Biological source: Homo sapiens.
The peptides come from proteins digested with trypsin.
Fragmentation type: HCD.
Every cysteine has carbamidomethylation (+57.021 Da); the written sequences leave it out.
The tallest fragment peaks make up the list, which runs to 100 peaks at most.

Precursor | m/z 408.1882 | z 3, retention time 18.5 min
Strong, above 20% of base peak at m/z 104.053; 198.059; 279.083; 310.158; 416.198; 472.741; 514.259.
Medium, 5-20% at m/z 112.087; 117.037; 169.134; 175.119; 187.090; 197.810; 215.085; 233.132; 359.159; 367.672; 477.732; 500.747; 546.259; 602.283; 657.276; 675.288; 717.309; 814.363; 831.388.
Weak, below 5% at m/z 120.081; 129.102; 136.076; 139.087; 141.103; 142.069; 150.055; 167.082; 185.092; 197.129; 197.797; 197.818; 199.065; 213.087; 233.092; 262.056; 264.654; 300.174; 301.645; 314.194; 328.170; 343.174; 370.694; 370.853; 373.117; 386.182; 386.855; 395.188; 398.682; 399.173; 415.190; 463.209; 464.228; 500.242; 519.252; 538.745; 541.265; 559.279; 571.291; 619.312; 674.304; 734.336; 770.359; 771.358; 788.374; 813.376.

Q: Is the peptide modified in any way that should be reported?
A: Yes. What should be reported: oxidation on M2.

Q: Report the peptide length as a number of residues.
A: 9 residues in total.

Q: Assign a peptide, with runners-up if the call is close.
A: MM[Oxidation]IPDCQRR [0.95]

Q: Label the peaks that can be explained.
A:
mz,ion
104.053,Imm-M
112.087,Imm-R-NH3
175.119,y1+
185.092,int. PD-CO
213.087,int. PD
215.085,b2-CH4SO+
279.083,b2+
301.645,y4-NH3++
310.158,y4++
314.194,y2-NH3+
328.170,b3-CH4SO+
359.159,y5-NH3++
367.672,y5++
373.117,int. PDC
386.855,precursor-CH4SO+++
416.198,y6++
464.228,y7-NH3++
472.741,y7++
514.259,y8-CH4SO++
546.259,y8++
602.283,y4-NH3+
619.312,y4+
657.276,int. PDCQR
717.309,y5-NH3+
734.336,y5+
813.376,y6-H2O+
814.363,y6-NH3+
831.388,y6+

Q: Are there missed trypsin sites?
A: Number missed: 1, directly after R8.

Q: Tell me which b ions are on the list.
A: b2.